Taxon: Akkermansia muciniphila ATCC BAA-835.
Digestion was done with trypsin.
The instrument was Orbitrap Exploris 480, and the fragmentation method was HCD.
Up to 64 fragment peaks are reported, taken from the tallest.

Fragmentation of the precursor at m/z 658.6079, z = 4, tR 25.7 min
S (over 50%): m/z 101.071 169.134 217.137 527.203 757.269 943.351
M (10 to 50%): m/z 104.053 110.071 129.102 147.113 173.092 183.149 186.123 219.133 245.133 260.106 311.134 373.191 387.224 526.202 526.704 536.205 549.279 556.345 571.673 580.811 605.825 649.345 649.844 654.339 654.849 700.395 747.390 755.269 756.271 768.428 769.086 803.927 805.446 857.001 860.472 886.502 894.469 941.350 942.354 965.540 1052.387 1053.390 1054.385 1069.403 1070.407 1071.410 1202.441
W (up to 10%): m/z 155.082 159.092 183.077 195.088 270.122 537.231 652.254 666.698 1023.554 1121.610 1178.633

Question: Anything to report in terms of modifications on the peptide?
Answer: Negative.

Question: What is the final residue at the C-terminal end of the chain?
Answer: K, that is, lysine.

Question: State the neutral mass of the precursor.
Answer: It comes to 2630.402 Da, via (m/z − 1.00728) × 4.

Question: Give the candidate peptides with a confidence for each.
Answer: EAQSTGKPILIWFHHSVGSPPSKK - 99%

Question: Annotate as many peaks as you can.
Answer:
147.113: y1
556.345: y5
186.123: y5(3+)
700.395: y7
886.502: y9
1023.554: y10
580.811: y11(2+)
654.339: y12(2+)
747.390: y13(2+)
803.927: y14(2+)
860.472: y15(2+)
965.540: y17(2+)
768.428: y21(3+)
129.102: y1-H2O
183.077: b2-H2O
311.134: b3-H2O
894.469: b9-H2O
1121.610: b11-NH3
173.092: a2
101.071: imm Q
110.071: imm H
159.092: imm W

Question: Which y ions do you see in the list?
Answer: y1, y5, y7, y9, y10, y11, y12, y13, y14, y15, y17 and y21.